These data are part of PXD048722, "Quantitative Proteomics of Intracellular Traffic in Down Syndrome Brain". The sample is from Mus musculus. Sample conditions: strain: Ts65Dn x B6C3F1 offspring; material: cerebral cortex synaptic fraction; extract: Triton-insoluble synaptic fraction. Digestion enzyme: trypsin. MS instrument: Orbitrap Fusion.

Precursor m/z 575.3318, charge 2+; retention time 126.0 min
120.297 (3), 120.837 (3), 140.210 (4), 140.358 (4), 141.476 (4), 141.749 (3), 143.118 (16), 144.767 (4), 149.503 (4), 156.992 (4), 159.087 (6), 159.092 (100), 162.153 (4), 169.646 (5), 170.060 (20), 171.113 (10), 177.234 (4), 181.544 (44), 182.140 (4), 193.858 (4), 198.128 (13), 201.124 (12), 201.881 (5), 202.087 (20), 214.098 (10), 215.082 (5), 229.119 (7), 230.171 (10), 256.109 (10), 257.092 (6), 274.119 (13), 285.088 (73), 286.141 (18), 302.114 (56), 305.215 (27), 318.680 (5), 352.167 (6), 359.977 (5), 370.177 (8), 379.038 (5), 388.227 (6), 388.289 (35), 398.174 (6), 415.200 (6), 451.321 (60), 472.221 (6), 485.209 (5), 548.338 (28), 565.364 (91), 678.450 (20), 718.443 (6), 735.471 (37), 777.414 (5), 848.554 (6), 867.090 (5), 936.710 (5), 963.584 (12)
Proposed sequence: WDLGLNK(+304.21)
How sure: confident
Close rivals: nothing close
Monoisotopic mass: 1148.6514 Da; Precursor error: -2.1 ppm; Share of listed intensity explained: 59%; Bonds covered: 6 of 6; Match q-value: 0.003; Protein: Regulator of nonsense transcripts 1 (Upf1, Q9EPU0); Location: 328-334; Observed mass: 1148.649 Da
Fragment matches: imm W 159.09; y2 565.36; y1 451.32; b2 302.11; y4 735.47; y2-NH3 548.34; intact tag 305.22; y3 678.45; int(DLG) 286.14; int(LG-CO) 143.12; a2 274.12; int(DL-CO) 201.12; y6 963.58; int(LG) 171.11; int(DL) 229.12; b4 472.22; y4-NH3 718.44; y5 848.55; b3 415.20